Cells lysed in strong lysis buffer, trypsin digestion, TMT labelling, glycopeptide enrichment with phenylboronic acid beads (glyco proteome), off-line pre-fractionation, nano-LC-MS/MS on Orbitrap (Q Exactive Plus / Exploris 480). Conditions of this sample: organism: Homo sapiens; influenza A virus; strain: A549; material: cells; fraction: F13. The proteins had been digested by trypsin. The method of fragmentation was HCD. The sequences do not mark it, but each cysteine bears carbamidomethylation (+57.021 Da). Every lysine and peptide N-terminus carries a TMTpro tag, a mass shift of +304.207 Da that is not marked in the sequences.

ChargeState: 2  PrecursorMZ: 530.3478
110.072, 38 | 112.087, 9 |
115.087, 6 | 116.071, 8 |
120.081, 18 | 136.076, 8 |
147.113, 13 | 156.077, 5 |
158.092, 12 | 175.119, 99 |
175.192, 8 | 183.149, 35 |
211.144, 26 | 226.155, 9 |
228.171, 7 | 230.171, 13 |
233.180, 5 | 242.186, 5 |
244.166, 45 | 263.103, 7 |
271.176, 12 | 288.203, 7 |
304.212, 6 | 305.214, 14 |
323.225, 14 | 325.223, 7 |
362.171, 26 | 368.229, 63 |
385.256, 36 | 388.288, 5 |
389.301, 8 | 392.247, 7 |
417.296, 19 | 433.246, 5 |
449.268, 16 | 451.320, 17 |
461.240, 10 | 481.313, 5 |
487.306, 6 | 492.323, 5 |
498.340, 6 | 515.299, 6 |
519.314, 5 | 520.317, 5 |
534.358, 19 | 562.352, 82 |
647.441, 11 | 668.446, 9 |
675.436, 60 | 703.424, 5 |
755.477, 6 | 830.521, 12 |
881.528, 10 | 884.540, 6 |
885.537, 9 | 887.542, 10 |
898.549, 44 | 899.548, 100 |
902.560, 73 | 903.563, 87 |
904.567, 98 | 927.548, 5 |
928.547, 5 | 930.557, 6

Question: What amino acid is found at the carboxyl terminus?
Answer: Arginine, i.e. R.

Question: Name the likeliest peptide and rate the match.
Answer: SGLIPIR (prob. 0.99)

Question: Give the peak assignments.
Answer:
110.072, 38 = ? | 112.087, 9 = Imm-R-NH3 |
115.087, 6 = ? | 116.071, 8 = ? |
120.081, 18 = ? | 136.076, 8 = ? |
147.113, 13 = ? | 156.077, 5 = ? |
158.092, 12 = y1-NH3 | 175.119, 99 = y1 |
175.192, 8 = ? | 183.149, 35 = ? |
211.144, 26 = ? | 226.155, 9 = ? |
228.171, 7 = ? | 230.171, 13 = ? |
233.180, 5 = ? | 242.186, 5 = ? |
244.166, 45 = ? | 263.103, 7 = ? |
271.176, 12 = y2-NH3 | 288.203, 7 = y2 |
304.212, 6 = ? | 305.214, 14 = whole tag |
323.225, 14 = ? | 325.223, 7 = ? |
362.171, 26 = ? | 368.229, 63 = y3-NH3 |
385.256, 36 = y3 | 388.288, 5 = ? |
389.301, 8 = ? | 392.247, 7 = b1 |
417.296, 19 = ? | 433.246, 5 = ? |
449.268, 16 = b2 | 451.320, 17 = ? |
461.240, 10 = ? | 481.313, 5 = y4-NH3 |
487.306, 6 = ? | 492.323, 5 = ? |
498.340, 6 = y4 | 515.299, 6 = ? |
519.314, 5 = ? | 520.317, 5 = ? |
534.358, 19 = a3 | 562.352, 82 = b3 |
647.441, 11 = a4 | 668.446, 9 = y6 |
675.436, 60 = b4 | 703.424, 5 = ? |
755.477, 6 = ? | 830.521, 12 = ? |
881.528, 10 = ? | 884.540, 6 = ? |
885.537, 9 = ? | 887.542, 10 = ? |
898.549, 44 = ? | 899.548, 100 = ? |
902.560, 73 = ? | 903.563, 87 = ? |
904.567, 98 = ? | 927.548, 5 = ? |
928.547, 5 = ? | 930.557, 6 = ?

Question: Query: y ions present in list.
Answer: y1, y2, y3, y4 and y6.

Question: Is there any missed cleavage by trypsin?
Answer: None were missed.